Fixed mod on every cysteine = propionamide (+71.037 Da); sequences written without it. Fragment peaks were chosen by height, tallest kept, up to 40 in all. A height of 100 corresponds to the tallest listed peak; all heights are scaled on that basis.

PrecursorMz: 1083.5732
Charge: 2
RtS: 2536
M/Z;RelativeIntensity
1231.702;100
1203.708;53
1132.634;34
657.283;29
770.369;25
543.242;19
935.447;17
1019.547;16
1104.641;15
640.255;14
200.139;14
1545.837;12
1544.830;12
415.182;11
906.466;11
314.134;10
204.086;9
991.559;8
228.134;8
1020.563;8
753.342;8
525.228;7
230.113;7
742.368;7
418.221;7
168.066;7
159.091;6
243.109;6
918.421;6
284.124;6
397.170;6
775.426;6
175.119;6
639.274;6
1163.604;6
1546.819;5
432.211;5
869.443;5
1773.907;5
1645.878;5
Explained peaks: 314.134 internal-PTD, 415.182 internal-PTDT, 418.221 b_3, 543.242 internal-PTDTQ, 657.283 internal-PTDTQN, 775.426 b_6, 906.466 b_7, 918.421 y_8-NH3, 935.447 y_8, 991.559 a_8, 1019.547 b_8, 1104.641 a_9, 1132.634 b_9, 1203.708 a_10, 1231.702 b_10, 1544.830 b_13, 1545.837 b_13+i, 1645.878 b_14
Possible sequences:
- FNRPFLMIIVPTDTQNIF, probability 0.99
Mods: none
Formula: C102H156N24O26S
Precursor mass error: -1.1 ppm
Share of listed intensity explained: 68%
Bond coverage: 8 of 17
Protein match: Alpha-1-antichymotrypsin (SERPINA3, P01011)
Protein positions: 395-412
Taxon: Homo sapiens
Neutral mass: 2165.132 Da
Termini: one end was not made by the enzyme
Residues whose order the peaks leave open: F1-R3, P4-L6, P11-D13, Q15-F18

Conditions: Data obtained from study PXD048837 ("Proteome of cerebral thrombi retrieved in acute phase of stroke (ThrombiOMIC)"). The origin of the sample is Homo sapiens. Conditions of this sample: material: cerebral thrombus; clinical group: acute ischemic stroke with large vessel occlusion; treatment: mechanical thrombectomy; extract: gel portion 130-40 kDa, in-gel tryptic digest. Digested with trypsin. The instrument in this experiment was Q Exactive; ions were fragmented by HCD.